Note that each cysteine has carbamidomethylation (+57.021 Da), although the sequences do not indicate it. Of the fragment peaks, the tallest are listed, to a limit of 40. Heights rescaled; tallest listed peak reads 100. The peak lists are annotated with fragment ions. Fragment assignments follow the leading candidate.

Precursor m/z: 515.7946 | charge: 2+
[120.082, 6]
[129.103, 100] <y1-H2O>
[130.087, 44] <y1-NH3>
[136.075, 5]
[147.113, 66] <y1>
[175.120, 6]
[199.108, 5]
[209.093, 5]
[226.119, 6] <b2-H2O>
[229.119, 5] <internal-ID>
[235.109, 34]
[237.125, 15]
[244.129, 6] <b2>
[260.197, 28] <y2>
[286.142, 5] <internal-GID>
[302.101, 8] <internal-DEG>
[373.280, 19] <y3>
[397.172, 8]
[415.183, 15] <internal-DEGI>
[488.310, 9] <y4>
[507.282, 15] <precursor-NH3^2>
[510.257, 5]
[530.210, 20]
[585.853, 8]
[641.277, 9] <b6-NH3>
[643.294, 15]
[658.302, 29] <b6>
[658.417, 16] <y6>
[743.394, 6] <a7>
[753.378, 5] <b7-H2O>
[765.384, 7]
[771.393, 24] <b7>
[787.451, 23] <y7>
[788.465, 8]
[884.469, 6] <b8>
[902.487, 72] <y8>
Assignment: KDEGIDLLK
Confidence in the match: very high
Calculated monoisotopic mass: 1029.5706 Da | Explained intensity: 78% | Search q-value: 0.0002 | Order not fixed by the main ion series: G4-I5

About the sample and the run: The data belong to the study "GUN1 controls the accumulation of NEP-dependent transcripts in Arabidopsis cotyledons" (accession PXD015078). Organism(s): Arabidopsis thaliana. Experimental condition: strain: Col-0; genotype: wild type; material: seedlings (cotyledons); treatment: none (no lincomycin); time: 6 days after sowing; extract: soluble protein fraction. The proteins had been digested by trypsin. Tandem mass spectra were obtained on Q Exactive.